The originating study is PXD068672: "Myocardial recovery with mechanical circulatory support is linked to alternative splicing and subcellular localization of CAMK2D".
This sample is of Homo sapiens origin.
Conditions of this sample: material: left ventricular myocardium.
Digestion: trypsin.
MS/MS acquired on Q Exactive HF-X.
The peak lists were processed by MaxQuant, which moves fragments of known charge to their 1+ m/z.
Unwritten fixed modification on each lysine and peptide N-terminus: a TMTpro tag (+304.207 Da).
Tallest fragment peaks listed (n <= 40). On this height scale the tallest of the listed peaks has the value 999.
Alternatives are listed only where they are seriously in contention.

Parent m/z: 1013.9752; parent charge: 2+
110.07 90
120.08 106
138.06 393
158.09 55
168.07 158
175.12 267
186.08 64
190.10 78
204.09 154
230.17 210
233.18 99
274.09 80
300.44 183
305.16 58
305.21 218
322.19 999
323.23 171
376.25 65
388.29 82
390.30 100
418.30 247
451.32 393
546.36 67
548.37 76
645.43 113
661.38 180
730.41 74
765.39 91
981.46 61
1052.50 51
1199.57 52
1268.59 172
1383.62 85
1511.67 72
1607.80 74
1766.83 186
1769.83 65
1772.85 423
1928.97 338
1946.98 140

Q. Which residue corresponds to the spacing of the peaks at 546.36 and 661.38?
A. The observed gap, 115.02, agrees with the residue mass of aspartate (D), 115.03.

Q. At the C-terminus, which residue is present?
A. It is arginine (R).

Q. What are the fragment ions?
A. y1 = 175.12, y2 = 322.19, y6 = 765.39, y8 = 981.46, y9 = 1052.50, y10 = 1199.57, b1 = 418.30, b2 = 546.36, b3 = 661.38, y1-NH3 = 158.09, y2-NH3 = 305.16, y11-H3PO4 = 1268.59, y12-H3PO4 = 1383.62, y13-H3PO4 = 1511.67, b4-H3PO4 = 730.41, b12-H3PO4 = 1607.80, a1 = 390.30, F immonium = 120.08, intact tag = 305.21

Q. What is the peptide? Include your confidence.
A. LQDS[Phospho]FASETNLDFR
Match confidence: confident

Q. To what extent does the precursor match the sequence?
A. Theoretical m/z = 1013.9757, thus error = -0.5 ppm.